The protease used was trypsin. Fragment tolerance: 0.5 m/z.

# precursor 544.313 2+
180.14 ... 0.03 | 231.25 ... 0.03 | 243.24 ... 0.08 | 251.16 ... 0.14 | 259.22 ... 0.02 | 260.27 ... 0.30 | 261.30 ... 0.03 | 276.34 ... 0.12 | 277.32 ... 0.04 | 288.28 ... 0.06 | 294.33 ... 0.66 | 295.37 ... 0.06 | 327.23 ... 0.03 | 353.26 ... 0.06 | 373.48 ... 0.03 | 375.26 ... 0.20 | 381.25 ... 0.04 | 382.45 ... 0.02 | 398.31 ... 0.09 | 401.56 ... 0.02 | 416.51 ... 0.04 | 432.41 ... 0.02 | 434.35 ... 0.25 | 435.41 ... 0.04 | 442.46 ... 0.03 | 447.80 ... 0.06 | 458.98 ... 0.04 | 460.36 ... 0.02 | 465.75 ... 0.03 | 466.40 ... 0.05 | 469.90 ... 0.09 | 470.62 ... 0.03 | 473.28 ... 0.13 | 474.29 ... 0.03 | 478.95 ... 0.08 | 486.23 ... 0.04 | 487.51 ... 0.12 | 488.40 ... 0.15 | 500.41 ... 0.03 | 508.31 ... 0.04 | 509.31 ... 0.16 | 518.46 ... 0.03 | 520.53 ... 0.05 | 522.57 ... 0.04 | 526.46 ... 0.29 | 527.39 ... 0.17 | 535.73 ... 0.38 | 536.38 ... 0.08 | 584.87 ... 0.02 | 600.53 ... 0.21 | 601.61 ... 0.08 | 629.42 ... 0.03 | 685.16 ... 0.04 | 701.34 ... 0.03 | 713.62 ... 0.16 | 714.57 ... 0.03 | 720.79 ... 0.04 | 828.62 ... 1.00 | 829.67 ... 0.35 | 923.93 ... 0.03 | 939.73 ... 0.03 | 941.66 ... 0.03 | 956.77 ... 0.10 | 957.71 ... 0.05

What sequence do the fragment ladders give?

The precursor is at m/z 544.313, its charge is 2+, and its neutral mass is 1086.611 Da.

For the y series, read from the C-terminus and start from water plus a proton (19.018):
y? 373.48: +354.46 = a gap of unknown composition
y? 487.51: +114.03 = N
y? 600.53: +113.02 = L/I
y? 713.62: +113.09 = L/I
y? 828.62: +115.00 = D
y? 956.77: +128.15 = K/Q
Intact peptide (MH+) less the final y ion: 130.85 = M

b ions, from the N-terminus, starting at a proton (1.007):
b? 375.26: +374.25 = a gap of unknown composition
b? 488.40: +113.14 = L/I
b? 941.66: +453.26 = a gap of unknown composition
Whole peptide (MH+, less water) minus the last b ion: 127.95 = K/Q

The complement of y 373.48 lies 226.51 from b 941.66: maybe E + P, or L/I + L/I; order not shown

That gives M(K/Q)DLLN{226.51}(K/Q); these steps do not settle the rest. L stands for leucine or isoleucine, which have the same mass.

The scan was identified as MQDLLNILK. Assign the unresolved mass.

IL accounts for the 226.51 gap (calc. 226.168).
Total: 1086.611 Da calculated, 1086.611 Da from the precursor.

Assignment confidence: secure, 99%
Peak labels:
m/z 373.48: y3 +ILK
m/z 487.51: y4 +N
m/z 600.53: y5 +L
m/z 713.62: y6 +L
m/z 828.62: y7 +D
m/z 956.77: y8 +Q
m/z 478.95: y8²⁺
m/z 375.26: b3 +MQD
m/z 488.40: b4 +L
m/z 941.66: b8
m/z 939.73: y8-NH3
m/z 469.90: y8-H2O²⁺
m/z 243.24: b2-NH3
m/z 460.36: a4
m/z 260.27: b2 or y2
m/z 535.73: precursor-H2O²⁺
m/z 601.61: y5 isotope
m/z 714.57: y6 isotope
m/z 829.67: y7 isotope
m/z 957.71: y8 isotope